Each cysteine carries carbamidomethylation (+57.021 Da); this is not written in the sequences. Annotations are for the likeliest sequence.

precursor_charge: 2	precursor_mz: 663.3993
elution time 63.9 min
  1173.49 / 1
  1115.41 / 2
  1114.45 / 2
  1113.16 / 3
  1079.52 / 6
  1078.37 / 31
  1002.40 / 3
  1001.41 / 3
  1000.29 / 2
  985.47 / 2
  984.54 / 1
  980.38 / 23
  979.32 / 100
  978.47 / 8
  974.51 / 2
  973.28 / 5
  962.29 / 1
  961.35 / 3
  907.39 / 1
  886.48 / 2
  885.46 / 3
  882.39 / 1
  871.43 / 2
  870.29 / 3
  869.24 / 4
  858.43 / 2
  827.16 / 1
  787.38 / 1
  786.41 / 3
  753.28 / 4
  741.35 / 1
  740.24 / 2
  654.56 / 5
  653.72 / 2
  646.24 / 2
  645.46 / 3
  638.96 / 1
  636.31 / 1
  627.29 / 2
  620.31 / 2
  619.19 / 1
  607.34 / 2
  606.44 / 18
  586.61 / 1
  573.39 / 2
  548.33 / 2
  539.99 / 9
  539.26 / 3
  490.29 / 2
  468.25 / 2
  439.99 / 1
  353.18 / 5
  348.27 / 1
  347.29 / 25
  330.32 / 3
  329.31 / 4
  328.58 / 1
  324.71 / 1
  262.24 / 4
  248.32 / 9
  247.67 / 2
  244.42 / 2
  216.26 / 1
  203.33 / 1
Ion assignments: 248.32 b2; 329.31 b3-18; 347.29 b3; 353.18 y3; 539.99 y9^2+; 606.44 y10^2+; 753.28 y6; 961.35 y8-18; 962.29 y8-18 isotope; 973.28 b8; 979.32 y8; 980.38 y8 isotope; 1078.37 y9; 1079.52 y9 isotope
Possible peptides:
- LK(+6)VPEWVDTVK(+6) (confidence 99%)
Modifications: a heavy SILAC label on K2 and a heavy SILAC label on K11 | Molecular formula: C50[13C]12H100N14O17 | Precursor error: +3.5 ppm | Share of listed intensity explained: 70% | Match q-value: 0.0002 | Protein's organism: Mus musculus | Order not shown by the fragments: P4-E5, W6-D8, T9-K11

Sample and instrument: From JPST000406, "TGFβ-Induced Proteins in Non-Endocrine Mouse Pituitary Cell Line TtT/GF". Organism(s): Mus musculus. Conditions of this sample: strain: TtT/GF; material: cultured cells; silac mix: vehicle (light) and SB431542 TGFβ receptor I inhibitor (heavy); fraction: fraction 11. Proteins were proteolysed with trypsin. The spectra were recorded on LTQ Orbitrap. Fragments were measured at unit resolution, so match them within 0.5 m/z.